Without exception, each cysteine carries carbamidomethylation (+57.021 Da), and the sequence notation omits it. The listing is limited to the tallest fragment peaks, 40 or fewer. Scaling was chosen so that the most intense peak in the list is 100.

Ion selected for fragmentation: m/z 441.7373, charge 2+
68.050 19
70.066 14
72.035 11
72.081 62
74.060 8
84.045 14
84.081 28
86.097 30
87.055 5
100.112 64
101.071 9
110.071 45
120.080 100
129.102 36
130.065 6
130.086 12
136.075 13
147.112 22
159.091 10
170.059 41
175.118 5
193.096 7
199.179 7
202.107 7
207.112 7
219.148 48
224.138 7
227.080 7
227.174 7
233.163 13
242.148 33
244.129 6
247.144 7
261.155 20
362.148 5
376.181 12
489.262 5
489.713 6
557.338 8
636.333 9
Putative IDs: {"FVFIDNK": "99%"}
Modifications: none | Molecular formula: C43H63N9O11 | Theoretical neutral mass: 881.4647 Da | Mass error: -5.3 ppm | Cleavages seen: 5 of 6 | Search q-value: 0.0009 | Taxon: Nitrospira moscoviensis | Order taken from the database: F1-V2
Fragment annotation: 72.08 -> Imm-V, 84.08 -> Imm-K-NH3, 86.10 -> Imm-L/I, 87.06 -> Imm-N, 120.08 -> Imm-F, 129.10 -> y1-H2O, 130.09 -> y1-NH3, 147.11 -> y1, 219.15 -> a2, 244.13 -> y2-NH3, 247.14 -> b2, 261.16 -> y2, 376.18 -> y3, 489.26 -> y4, 636.33 -> y5

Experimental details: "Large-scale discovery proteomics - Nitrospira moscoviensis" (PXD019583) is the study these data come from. Organism(s): Nitrospira moscoviensis. Sample details: run type: fraction series; strain: M-1; genome: NZ_CP011801.1; material: cells; medium: NOB mineral salts medium with nitrite; setting: membrane bioreactor, steady state; extract: soluble protein fraction, high pH reversed-phase fractionated; fraction: high pH fraction 6. Digestion of the proteins employed trypsin. Instrument used: Q Exactive.